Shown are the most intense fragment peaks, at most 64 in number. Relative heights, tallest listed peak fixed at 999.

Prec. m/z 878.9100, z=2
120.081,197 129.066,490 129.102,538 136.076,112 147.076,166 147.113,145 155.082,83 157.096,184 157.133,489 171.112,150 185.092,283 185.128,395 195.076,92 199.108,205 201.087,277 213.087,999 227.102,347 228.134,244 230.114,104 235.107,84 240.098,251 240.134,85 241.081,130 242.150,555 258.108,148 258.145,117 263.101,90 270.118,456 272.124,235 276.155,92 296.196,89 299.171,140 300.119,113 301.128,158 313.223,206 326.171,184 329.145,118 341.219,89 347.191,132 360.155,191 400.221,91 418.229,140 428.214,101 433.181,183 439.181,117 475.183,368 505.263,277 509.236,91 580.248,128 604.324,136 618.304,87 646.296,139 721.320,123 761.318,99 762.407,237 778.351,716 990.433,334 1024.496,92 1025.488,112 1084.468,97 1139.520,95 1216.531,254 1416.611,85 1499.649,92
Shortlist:
* AIGVAEPEPDPTFYHN (99%)
Monoisotopic mass: 1755.8104 Da
Intensity explained: 38%
Bonds covered: 9 of 15
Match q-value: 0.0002
Peptide ends: one end was not made by the enzyme
Residues the ladder does not order: A1-I2, A5-E6, P7-E8, P9-D10, P11-T12, H15-N16
Annotated peaks: y2 = 270.118 | y3 = 433.181 | y4 = 580.248 | y6 = 778.351 | y8 = 990.433 | y10 = 1216.531 | y12 = 1416.611 | b2 = 185.128 | b3 = 242.150 | b4 = 341.219 | y6-NH3 = 761.318 | a2 = 157.133 | a4 = 313.223 | GVA internal = 228.134 | PEPD internal = 439.181 | PTFY internal = 509.236 | PTFYH internal = 646.296 | PDPTFY internal = 721.320 | immonium F = 120.081 | immonium Y = 136.076

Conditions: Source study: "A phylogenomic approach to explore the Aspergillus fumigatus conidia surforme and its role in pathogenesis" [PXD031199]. Sample details: material: conidial surface peptides (trypsin shaving); medium: potato dextrose agar. Digestion: trypsin. Note that the instrument was Q Exactive HF.